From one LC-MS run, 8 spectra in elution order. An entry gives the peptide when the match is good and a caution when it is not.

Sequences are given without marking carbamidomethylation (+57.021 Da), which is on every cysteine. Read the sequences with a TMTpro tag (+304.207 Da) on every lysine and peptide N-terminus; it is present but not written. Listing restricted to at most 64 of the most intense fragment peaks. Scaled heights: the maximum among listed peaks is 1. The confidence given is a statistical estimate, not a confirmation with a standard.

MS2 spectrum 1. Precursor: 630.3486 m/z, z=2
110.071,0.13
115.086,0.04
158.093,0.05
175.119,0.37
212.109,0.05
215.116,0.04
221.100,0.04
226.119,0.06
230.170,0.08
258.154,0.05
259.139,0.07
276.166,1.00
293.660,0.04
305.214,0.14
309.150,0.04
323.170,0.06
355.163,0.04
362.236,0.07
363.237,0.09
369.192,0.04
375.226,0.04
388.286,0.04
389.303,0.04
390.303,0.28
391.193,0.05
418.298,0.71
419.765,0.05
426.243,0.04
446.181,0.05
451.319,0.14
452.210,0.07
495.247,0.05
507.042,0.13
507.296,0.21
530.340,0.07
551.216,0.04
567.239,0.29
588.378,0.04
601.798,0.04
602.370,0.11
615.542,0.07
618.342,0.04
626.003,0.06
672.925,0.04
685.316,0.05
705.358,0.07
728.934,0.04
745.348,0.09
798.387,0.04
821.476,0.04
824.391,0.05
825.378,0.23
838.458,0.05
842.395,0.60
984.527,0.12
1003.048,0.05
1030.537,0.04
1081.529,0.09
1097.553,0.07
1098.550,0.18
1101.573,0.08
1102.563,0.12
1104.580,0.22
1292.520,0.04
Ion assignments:
ion	m/z
y2+	276.166
b1+	418.298
y7+	842.395
y1+	175.119
internal PPQED	567.239
a1+	390.303
y7-NH3+	825.378
tag ion	305.214
b6+	984.527
y6+	745.348
y2-NH3+	259.139
internal PPQE	452.210
internal PQ	226.119
internal PPQ	323.170
y1-NH3+	158.093
y2-H2O+	258.154
y3+	391.193
y7-H2O+	824.391
internal PQE	355.163
Candidates, best first:
#1 LPPQEDTR [75%]

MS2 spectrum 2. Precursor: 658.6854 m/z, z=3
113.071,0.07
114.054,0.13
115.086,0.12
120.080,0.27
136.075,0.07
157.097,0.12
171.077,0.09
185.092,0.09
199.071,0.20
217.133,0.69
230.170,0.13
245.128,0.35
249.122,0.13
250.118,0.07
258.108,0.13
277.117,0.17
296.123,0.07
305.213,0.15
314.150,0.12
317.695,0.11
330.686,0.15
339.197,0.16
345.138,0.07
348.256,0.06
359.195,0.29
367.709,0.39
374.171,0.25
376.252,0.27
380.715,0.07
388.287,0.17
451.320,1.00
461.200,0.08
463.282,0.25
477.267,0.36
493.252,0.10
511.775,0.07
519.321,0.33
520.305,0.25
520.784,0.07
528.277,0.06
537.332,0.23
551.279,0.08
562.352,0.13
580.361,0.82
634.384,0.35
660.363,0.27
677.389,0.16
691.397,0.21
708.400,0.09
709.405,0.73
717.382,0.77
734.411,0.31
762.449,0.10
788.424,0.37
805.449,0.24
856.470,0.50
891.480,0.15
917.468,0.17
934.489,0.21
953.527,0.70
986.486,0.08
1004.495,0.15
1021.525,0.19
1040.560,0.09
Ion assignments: none
Candidates, best first: unassigned

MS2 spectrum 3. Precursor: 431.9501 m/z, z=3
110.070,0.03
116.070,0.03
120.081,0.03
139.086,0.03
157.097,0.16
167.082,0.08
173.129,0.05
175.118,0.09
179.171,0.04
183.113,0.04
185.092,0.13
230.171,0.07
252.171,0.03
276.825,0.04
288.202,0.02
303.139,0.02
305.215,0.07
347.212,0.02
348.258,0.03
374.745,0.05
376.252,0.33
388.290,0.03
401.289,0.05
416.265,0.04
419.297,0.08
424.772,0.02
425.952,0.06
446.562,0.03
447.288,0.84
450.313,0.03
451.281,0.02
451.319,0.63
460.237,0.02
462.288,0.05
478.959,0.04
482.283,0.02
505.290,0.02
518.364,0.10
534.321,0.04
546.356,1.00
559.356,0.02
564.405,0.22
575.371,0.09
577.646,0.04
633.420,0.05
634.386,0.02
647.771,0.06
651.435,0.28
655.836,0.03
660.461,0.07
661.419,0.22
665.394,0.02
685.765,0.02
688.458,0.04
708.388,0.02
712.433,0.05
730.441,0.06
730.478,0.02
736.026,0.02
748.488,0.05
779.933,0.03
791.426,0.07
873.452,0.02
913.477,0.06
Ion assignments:
ion	m/z
b3+	546.356
b2+	447.288
y1+	451.319
b1+	376.252
y3+	651.435
y2+	564.405
internal PS-CO	157.097
internal PS	185.092
a3+	518.364
internal PS-H2O	167.082
a2+	419.297
tag ion	305.215
b5+	730.441
y4+	748.488
b5-H2O+	712.433
y3-H2O+	633.420
y4++	374.745
a1+	348.258
y4-H2O+	730.478
Candidates, best first:
#1 AAVPSIK [90%]
Calculated mass: 1292.8313 Da; Share of listed intensity explained: 69%; Protein's organism: Homo sapiens

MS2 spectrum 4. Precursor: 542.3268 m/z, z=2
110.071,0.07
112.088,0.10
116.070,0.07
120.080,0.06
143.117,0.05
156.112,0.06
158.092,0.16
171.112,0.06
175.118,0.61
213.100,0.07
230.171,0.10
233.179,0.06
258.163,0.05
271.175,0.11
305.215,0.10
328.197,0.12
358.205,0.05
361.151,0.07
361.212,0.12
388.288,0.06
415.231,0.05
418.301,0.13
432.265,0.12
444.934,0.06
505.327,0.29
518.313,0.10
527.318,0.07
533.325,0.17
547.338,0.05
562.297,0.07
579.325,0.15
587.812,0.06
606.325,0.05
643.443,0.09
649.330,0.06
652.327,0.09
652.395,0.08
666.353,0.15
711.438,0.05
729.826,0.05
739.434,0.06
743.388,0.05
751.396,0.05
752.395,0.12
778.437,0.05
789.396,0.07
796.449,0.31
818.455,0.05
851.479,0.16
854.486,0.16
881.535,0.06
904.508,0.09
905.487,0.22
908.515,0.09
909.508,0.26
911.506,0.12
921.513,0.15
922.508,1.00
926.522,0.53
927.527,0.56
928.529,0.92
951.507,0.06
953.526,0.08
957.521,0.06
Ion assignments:
ion	m/z
y1+	175.118
b5+	796.449
b2+	505.327
prec-H2O++	533.325
y1-NH3+	158.092
y5+	579.325
y6+	666.353
b1+	418.301
y3-NH3+	328.197
y2-NH3+	271.175
tag ion	305.215
imm R-NH3	112.088
b3+	652.395
y5-NH3+	562.297
b4+	739.434
y6-NH3+	649.330
imm F	120.080
b5-H2O+	778.437
y4-NH3+	415.231
a4+	711.438
Candidates, best first:
#1 LSFSGLR [90%]
Calculated mass: 1082.6409 Da; Share of listed intensity explained: 31%; Protein's organism: Homo sapiens

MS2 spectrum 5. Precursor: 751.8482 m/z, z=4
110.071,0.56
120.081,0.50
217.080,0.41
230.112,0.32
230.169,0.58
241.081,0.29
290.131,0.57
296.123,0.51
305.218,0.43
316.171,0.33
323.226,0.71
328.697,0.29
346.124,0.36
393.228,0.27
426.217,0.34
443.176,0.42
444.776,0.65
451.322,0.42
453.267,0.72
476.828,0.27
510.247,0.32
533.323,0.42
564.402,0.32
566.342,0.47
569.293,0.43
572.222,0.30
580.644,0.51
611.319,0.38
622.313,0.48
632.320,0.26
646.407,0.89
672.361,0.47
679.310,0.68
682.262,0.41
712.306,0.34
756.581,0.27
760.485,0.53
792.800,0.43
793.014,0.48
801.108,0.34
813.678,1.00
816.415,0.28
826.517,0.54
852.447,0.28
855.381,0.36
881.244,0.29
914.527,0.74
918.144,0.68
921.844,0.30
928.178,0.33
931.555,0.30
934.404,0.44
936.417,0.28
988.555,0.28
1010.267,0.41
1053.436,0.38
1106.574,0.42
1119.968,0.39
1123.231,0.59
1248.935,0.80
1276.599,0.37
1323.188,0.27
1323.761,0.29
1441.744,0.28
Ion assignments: none
Candidates, best first: no confident match

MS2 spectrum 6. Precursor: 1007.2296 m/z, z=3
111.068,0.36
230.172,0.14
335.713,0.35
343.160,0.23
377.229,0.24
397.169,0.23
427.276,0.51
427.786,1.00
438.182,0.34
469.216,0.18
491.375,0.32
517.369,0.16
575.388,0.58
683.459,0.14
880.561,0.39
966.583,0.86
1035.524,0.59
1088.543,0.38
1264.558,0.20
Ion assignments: none
Candidates, best first: none found

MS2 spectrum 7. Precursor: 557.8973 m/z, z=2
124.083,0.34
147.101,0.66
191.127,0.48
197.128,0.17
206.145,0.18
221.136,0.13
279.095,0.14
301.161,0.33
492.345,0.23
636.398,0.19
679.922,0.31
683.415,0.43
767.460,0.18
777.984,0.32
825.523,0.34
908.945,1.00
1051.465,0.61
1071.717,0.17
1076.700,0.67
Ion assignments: none
Candidates, best first: no confident match

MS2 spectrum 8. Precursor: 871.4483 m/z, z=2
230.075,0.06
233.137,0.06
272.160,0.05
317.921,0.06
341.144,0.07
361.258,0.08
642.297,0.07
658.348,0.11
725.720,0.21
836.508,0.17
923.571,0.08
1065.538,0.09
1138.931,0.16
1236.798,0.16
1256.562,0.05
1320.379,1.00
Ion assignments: none
Candidates, best first: unknown

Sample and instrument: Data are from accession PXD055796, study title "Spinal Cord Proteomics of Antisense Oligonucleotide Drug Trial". The biological material was derived from Homo sapiens. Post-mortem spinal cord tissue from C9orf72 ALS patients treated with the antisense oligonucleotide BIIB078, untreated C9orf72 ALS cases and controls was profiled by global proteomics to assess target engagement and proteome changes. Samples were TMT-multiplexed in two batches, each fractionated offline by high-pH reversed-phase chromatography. Enzymatic digestion was performed using trypsin. Precursors were fragmented using HCD; instrument: Orbitrap Astral.